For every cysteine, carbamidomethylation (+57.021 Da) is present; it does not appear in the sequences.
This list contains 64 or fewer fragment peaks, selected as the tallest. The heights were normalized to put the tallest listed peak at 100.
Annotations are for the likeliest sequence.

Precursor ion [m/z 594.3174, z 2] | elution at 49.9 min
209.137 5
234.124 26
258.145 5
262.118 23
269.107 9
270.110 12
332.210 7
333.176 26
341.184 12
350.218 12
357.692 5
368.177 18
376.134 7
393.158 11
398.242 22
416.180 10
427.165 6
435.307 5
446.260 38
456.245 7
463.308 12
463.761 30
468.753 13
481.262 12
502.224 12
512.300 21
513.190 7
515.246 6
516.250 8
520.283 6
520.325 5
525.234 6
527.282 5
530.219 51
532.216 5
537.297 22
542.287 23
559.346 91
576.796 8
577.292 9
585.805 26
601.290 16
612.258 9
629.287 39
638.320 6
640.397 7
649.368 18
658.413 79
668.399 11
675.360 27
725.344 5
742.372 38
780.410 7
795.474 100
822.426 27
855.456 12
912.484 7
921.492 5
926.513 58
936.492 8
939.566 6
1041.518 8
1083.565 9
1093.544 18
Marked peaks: [(795.474, "y_7"), (559.346, "y_5"), (658.413, "y_6"), (926.513, "y_8"), (530.219, "b_4"), (629.287, "b_5"), (742.372, "b_6"), (446.260, "y_4"), (463.761, "y_8 2+"), (234.124, "a_2"), (333.176, "y_3"), (585.805, "p-NH3 2+"), (262.118, "b_2"), (537.297, "y_9 2+"), (398.242, "y_7 2+"), (368.177, "int. MHV"), (601.290, "a_5"), (481.262, "int. MHVL"), (855.456, "b_7"), (350.218, "int. HVL"), (502.224, "a_4"), (393.158, "b_3"), (269.107, "int. MH"), (612.258, "b_5-NH3"), (1041.518, "b_9"), (912.484, "b_8"), (640.397, "y_6-H2O"), (513.190, "b_4-NH3"), (376.134, "b_3-NH3"), (515.246, "int. FMHV"), (725.344, "b_6-NH3"), (258.145, "y_2-H2O")]
Peptide call: NFMHVLLGEK (0.99)
PTMs: none
Molecular formula: C54H86N14O14S
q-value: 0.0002
Precursor neutral mass: 1186.620 Da

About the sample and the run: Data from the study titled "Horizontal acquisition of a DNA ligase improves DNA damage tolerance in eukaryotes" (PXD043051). The specimen is from Adineta vaga. Conditions of this sample: material: whole animal soluble protein extract. Digestion protease: trypsin. Acquisition instrument: timsTOF Pro.